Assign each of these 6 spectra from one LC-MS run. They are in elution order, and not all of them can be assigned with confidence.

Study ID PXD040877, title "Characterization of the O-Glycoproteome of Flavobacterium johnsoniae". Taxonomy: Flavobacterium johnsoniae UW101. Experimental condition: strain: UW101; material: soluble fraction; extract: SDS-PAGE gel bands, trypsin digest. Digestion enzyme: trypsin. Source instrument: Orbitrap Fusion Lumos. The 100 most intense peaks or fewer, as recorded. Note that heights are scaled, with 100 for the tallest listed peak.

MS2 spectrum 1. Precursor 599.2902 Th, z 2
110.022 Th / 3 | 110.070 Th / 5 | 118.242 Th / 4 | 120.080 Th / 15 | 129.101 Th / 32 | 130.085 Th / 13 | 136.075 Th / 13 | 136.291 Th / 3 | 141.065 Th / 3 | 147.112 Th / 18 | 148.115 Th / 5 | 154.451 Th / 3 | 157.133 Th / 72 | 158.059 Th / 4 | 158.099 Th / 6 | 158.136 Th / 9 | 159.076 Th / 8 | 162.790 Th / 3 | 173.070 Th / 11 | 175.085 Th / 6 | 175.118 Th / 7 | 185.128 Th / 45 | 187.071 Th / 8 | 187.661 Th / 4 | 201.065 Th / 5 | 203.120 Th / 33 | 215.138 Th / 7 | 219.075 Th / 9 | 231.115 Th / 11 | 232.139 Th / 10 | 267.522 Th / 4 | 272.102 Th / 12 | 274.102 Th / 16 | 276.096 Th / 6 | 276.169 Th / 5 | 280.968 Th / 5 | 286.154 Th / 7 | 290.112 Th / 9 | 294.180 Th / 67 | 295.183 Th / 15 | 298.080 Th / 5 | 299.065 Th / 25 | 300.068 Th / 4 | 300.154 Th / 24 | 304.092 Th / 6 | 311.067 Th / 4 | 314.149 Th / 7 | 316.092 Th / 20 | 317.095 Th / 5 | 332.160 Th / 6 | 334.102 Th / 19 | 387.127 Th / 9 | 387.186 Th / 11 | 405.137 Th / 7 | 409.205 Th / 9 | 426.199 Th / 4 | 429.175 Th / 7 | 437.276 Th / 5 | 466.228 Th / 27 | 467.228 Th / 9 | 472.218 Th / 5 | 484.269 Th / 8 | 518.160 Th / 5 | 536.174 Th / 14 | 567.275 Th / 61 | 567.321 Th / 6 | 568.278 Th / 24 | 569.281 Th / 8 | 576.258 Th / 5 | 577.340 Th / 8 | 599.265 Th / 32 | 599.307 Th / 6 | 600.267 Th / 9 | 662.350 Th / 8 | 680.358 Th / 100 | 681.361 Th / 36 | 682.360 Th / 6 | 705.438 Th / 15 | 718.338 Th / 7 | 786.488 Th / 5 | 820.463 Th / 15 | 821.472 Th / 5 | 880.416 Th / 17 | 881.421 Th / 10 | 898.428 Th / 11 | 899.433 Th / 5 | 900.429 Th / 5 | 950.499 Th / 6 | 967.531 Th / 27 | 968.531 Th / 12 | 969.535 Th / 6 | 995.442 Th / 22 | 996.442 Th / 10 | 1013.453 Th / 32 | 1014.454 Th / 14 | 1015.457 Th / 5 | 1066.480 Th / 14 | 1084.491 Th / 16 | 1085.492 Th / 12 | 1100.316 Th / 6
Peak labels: 680.358 [y6], 157.133 [a2], 294.180 [y2], 567.275 [y5], 185.128 [b2], 681.361 [y6 isotope], 1013.453 [y8], 129.101 [y1-H2O], 466.228 [y4], 300.154 [b3], 568.278 [y5 isotope], 995.442 [y8-H2O], 334.102 [internal-DW(+31.99)], 147.112 [y1], 880.416 [y7-H2O], 274.102 [internal-TGD], 1084.491 [y9], 295.183 [y2 isotope], 120.080 [Imm-F], 1014.454 [y8 isotope], 1066.480 [y9-H2O], 130.085 [y1-NH3], 1085.492 [y9 isotope], 898.428 [y7], 387.186 [internal-LTGD], 881.421 [y7-H2O isotope], 996.442 [y8-H2O isotope], 409.205 [y3], 158.136 [a2 isotope], 467.228 [y4 isotope], 187.071 [internal-AD], 159.076 [internal-TG], 569.281 [y5 2nd isotope], 662.350 [y6-H2O], 405.137 [internal-ADW(+31.99)], 215.138 [internal-LT], 682.360 [y6 2nd isotope], 332.160 [internal-W(+31.99)L], 900.429 [y7 2nd isotope], 899.433 [y7 isotope], 148.115 [y1 isotope], 1015.457 [y8 2nd isotope], 276.169 [y2-H2O], 141.065 [internal-TG-H2O]
Possible identities:
* LADW(+31.99)LTGDFK	strong
Theoretical neutral mass: 1196.5714 Da
From protein: SusC-like TonB-dependent receptor (Fjoh_4814, A5FAF5)
Residues: 387-396
Precursor neutral mass: 1196.566 Da

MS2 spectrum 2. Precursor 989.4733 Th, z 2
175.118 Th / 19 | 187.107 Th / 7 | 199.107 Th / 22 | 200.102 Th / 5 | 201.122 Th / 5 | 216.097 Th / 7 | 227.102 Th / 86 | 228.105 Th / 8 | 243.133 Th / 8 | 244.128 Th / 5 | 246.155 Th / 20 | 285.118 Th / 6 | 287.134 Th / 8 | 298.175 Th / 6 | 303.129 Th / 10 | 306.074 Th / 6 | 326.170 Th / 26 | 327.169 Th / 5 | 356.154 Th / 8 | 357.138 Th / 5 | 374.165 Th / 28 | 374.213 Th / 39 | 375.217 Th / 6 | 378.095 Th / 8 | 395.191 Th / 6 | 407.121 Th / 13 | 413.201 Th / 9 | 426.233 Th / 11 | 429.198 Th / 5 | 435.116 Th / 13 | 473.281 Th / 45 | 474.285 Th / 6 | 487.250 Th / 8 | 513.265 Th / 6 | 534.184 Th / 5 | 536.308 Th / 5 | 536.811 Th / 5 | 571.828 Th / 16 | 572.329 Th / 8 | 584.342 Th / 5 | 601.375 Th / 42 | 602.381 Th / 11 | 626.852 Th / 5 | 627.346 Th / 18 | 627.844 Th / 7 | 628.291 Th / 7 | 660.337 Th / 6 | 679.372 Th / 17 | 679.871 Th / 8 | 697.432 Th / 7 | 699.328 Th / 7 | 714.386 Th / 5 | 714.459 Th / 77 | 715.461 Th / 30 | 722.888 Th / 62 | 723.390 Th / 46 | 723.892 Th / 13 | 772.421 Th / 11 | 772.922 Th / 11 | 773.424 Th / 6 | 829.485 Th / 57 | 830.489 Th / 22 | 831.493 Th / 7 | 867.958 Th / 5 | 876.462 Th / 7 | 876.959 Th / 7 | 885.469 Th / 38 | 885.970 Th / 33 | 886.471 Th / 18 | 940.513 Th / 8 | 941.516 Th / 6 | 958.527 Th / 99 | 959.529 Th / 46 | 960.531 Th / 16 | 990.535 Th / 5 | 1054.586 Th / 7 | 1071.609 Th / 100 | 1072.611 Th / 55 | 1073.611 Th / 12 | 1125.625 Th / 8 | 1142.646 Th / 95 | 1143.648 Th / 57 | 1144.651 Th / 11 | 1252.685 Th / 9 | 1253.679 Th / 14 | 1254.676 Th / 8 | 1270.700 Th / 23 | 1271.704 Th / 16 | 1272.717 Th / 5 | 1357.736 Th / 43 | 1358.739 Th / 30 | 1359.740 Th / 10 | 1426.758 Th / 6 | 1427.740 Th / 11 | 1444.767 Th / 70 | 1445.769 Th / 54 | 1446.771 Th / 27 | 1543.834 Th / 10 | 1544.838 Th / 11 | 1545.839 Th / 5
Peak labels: 1071.609 [y9], 958.527 [y8], 1142.646 [y10], 227.102 [internal-PE], 714.459 [y6], 1444.767 [y13], 722.888 [y13 2+], 829.485 [y7], 1143.648 [y10 isotope], 1072.611 [y9 isotope], 1445.769 [y13 isotope], 723.390 [y13 2+ isotope], 959.529 [y8 isotope], 473.281 [y4], 1357.736 [y12], 601.375 [y5], 374.213 [y3], 885.469 [y16 2+], 885.970 [y16 2+ isotope], 1358.739 [y12 isotope], 715.461 [y6 isotope], 374.165 [internal-SSQA], 1446.771 [y13 2nd isotope], 326.170 [internal-PEV], 1270.700 [y11], 830.489 [y7 isotope], 199.107 [internal-PE-CO], 246.155 [y2], 175.118 [y1], 627.346 [y11-NH3 2+], 886.471 [y16 2+ 2nd isotope], 679.372 [y12 2+], 571.828 [y10 2+], 960.531 [y8 2nd isotope], 1271.704 [y11 isotope], 1253.679 [y11-NH3], 407.121 [a4], 435.116 [b4], 723.892 [y13 2+ 2nd isotope], 1073.611 [y9 2nd isotope], 772.922 [y14 2+ isotope], 1427.740 [y13-NH3], 1544.838 [y14 isotope], 1144.651 [y10 2nd isotope], 772.421 [y14 2+], 602.381 [y5 isotope], 303.129 [internal-SSQ], 1543.834 [y14], 1359.740 [y12 2nd isotope], 1252.685 [y11-H2O], 413.201 [internal-PEVS], 572.329 [y10 2+ isotope], 1254.676 [y11-NH3 isotope], 243.133 [internal-LE], 679.871 [y12 2+ isotope], 1125.625 [y10-NH3], 287.134 [internal-SQA], 228.105 [internal-PE isotope], 378.095 [internal-C(+47.98)PE], 940.513 [y8-H2O], 216.097 [internal-SQ], 876.462 [y16-H2O 2+], 876.959 [y16-H2O 2+ isotope], 697.432 [y6-NH3], 831.493 [y7 2nd isotope], 187.107 [internal-VS], 627.844 [y11-NH3 2+ isotope], 628.291 [internal-PEVSSQ], 1054.586 [y9-NH3], 375.217 [y3 isotope], 474.285 [y4 isotope], 285.118 [internal-SSQ-H2O], 773.424 [y14 2+ 2nd isotope], 306.074 [b3], 941.516 [y8-H2O isotope], 1426.758 [y13-H2O], 1545.839 [y14 2nd isotope], 200.102 [internal-QA], 534.184 [b5], 1272.717 [y11 2nd isotope], 626.852 [y11-H2O 2+], 429.198 [internal-ALED], 536.308 [y9 2+], 536.811 [y9 2+ isotope]
Possible identities:
* GC(+47.98)PEVSSQALEDLKVQAR	strong
Theoretical neutral mass: 1976.9473 Da
From protein: OmpA/MotB domain protein (Fjoh_0697, A5FM39)
Residues: 354-371
Precursor neutral mass: 1976.932 Da

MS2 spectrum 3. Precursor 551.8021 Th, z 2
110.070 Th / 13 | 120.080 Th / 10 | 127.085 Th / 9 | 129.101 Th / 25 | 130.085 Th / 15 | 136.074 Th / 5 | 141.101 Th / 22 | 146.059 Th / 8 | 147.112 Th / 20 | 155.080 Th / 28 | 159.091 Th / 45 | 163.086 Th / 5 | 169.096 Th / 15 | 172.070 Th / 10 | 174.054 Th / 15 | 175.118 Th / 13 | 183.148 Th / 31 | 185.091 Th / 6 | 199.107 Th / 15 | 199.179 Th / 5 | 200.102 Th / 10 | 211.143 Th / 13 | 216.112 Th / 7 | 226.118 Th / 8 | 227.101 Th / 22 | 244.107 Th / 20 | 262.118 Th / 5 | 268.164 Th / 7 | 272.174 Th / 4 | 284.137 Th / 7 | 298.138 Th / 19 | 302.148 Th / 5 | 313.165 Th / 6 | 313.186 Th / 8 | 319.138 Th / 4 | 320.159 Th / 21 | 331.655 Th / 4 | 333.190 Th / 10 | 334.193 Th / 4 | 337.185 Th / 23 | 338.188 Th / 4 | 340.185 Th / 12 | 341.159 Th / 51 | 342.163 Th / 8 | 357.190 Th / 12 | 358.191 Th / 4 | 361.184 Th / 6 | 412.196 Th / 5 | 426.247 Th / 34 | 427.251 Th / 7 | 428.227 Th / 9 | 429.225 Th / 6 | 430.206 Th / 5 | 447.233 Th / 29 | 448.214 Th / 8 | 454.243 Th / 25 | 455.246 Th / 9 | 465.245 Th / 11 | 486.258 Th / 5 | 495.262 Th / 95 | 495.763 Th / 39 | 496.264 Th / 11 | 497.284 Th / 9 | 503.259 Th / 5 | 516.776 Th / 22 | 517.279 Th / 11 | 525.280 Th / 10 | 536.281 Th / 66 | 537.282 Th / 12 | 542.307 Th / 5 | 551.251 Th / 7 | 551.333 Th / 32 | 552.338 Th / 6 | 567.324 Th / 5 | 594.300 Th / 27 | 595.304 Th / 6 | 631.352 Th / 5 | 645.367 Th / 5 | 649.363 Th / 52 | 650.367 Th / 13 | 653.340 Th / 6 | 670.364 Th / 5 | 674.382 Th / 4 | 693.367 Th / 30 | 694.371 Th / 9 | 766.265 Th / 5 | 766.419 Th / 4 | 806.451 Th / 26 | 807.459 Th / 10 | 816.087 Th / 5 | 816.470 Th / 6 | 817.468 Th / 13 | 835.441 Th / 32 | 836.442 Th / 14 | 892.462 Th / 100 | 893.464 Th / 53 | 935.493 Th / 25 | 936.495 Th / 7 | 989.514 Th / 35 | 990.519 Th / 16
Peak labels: 892.462 [y7], 495.262 [y8 2+], 536.281 [y4], 893.464 [y7 isotope], 649.363 [y5], 341.159 [internal-PGW], 159.091 [Imm-W], 495.763 [y8 2+ isotope], 989.514 [y8], 426.247 [a4], 835.441 [y6], 183.148 [a2], 447.233 [y3-H2O], 155.080 [internal-PG], 454.243 [b4], 129.101 [y1-H2O], 337.185 [y2], 320.159 [y2-NH3], 244.107 [internal-GW], 147.112 [y1], 990.519 [y8 isotope], 130.085 [y1-NH3], 836.442 [y6 isotope], 211.143 [b2], 650.367 [y5 isotope], 537.282 [y4 isotope], 357.190 [internal-GWI], 465.245 [y3], 496.264 [y8 2+ 2nd isotope], 525.280 [internal-PGWIA], 200.102 [internal-AQ], 455.246 [b4 isotope], 428.227 [internal-GWIA], 127.085 [internal-PG-CO], 342.163 [internal-PGW isotope], 313.186 [internal-IAQ], 448.214 [y3-NH3], 427.251 [a4 isotope], 268.164 [b3], 216.112 [internal-GW-CO], 653.340 [internal-PGWIAQ], 567.324 [b5], 503.259 [internal-IAQW(+3.99)], 358.191 [internal-GWI isotope], 319.138 [internal-QW(+3.99)], 338.188 [y2 isotope], 766.419 [b7]
Possible identities:
* LPGWIAQW(+3.99)K	strong
Theoretical neutral mass: 1101.5971 Da
From protein: Citrate synthase (Fjoh_0367, A5FN11)
Residues: 389-397
Precursor neutral mass: 1101.590 Da

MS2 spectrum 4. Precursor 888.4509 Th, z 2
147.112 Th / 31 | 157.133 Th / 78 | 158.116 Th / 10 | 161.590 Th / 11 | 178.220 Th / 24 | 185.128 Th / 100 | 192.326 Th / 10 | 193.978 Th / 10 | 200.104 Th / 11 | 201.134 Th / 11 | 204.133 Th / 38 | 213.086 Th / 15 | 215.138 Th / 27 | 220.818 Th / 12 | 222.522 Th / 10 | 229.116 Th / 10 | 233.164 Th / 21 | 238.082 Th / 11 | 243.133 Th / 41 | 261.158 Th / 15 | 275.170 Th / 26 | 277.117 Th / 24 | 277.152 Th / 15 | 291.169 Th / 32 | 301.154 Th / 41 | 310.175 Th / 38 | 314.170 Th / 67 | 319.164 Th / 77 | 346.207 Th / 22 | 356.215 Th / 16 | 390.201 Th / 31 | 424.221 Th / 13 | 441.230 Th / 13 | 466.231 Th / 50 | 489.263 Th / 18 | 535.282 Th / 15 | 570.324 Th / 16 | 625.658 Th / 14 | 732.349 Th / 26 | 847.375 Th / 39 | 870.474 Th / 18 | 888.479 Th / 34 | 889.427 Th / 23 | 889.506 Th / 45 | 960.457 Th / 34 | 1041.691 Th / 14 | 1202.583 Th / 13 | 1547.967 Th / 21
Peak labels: 185.128 [b2], 157.133 [a2], 314.170 [b3], 243.133 [internal-LE], 847.375 [y8], 204.133 [y2], 960.457 [y9], 147.112 [y1], 390.201 [internal-ELF], 215.138 [internal-LE-CO], 732.349 [y7], 275.170 [y3], 277.117 [internal-FE], 346.207 [y4], 233.164 [internal-LF-CO], 489.263 [y5], 356.215 [internal-LEL], 261.158 [internal-LF], 1202.583 [y11], 229.116 [internal-ID]
Possible identities:
* ALELFELIDENE(+14.02)AAGK	moderate
* ALELFELIDE(+14.02)NEAAGK	very weak
From protein: Ferritin (Fjoh_0690, A5FM49)
Residues: 146-161
Precursor neutral mass: 1774.887 Da

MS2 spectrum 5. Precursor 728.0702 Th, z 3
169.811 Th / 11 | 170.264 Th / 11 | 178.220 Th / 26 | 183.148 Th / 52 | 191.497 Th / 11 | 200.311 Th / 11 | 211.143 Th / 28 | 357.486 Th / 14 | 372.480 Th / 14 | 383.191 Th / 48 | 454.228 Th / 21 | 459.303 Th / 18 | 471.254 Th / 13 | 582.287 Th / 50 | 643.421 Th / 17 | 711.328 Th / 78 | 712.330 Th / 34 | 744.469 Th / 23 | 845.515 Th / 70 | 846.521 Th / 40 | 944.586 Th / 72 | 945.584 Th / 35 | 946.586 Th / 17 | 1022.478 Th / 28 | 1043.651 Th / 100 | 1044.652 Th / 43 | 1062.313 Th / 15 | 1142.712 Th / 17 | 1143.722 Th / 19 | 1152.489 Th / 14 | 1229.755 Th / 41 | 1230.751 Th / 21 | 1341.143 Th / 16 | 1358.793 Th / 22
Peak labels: 1043.651 [y10], 711.328 [b7], 944.586 [y9], 845.515 [y8], 183.148 [a2], 582.287 [b6], 383.191 [b4], 1044.652 [y10 isotope], 1229.755 [y12], 846.521 [y8 isotope], 945.584 [y9 isotope], 712.330 [b7 isotope], 1022.478 [b10-H2O], 211.143 [b2], 744.469 [y7], 1358.793 [y13], 1230.751 [y12 isotope], 454.228 [b5], 1143.722 [y11 isotope], 459.303 [y4], 643.421 [y6], 1142.712 [y11], 946.586 [y9 2nd isotope]
Possible identities:
* (+26.02)-LAGDAQELESVVVTTALGVKR	strong
Theoretical neutral mass: 2181.2005 Da
From protein: SusC-like TonB-dependent receptor (Fjoh_0403, A5FMY7)
Residues: 94-114
Precursor neutral mass: 2181.189 Da

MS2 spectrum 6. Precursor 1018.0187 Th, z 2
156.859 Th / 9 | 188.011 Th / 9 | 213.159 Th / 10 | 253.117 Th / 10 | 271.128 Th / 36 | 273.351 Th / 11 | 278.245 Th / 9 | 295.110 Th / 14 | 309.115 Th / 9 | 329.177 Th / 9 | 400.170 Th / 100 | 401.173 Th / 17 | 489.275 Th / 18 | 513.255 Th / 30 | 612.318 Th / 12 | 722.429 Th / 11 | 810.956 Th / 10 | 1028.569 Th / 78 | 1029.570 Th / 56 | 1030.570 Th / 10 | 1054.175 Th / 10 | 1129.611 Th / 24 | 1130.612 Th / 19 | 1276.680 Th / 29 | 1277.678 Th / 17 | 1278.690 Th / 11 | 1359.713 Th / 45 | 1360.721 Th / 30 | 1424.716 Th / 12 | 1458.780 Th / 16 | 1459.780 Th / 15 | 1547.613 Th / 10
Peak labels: 400.170 [b3], 1028.569 [y9], 1029.570 [y9 isotope], 1359.713 [y12-CH4SO], 271.128 [b2], 513.255 [b4], 1360.721 [y12-CH4SO isotope], 1276.680 [y11], 1129.611 [y10], 1130.612 [y10 isotope], 489.275 [y4], 1277.678 [y11 isotope], 401.173 [b3 isotope], 1458.780 [y13-CH4SO], 1459.780 [y13-CH4SO isotope], 295.110 [internal-M(+15.99)F], 612.318 [b5], 1278.690 [y11 2nd isotope], 253.117 [b2-H2O], 213.159 [internal-IV], 1030.570 [y9 2nd isotope]
Possible identities:
* (+42.01)-IDEIVM(+15.99)FTPLTVENISR	strong
Theoretical neutral mass: 2034.0343 Da
From protein: Chaperone protein ClpB (clpB, A5FED1)
Residues: 761-777
Precursor neutral mass: 2034.023 Da